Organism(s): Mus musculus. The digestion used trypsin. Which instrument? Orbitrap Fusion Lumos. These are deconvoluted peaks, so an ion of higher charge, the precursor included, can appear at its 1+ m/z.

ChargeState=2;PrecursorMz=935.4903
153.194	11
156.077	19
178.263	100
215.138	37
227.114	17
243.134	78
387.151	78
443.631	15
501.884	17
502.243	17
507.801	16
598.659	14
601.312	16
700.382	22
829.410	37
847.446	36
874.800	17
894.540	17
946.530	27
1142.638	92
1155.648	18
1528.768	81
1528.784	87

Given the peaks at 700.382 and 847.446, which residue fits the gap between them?
They sit 147.064 apart, and that matches phenylalanine (F) (residue mass 147.068).

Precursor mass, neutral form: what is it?
1868.966 Da, from (m/z − 1.00728) × 2.

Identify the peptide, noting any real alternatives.
1) ELVPSSDPVVFVVGAFAH	confident

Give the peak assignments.
156.077 y1
215.138 a2
227.114 y2
243.134 b2
387.151 internal PSSD
502.243 y5
601.312 y6
700.382 y7
847.446 y8
1142.638 y11
1528.784 y15

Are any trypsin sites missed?
No site was missed.

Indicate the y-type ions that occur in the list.
y1, y2, y5, y6, y7, y8, y11 and y15.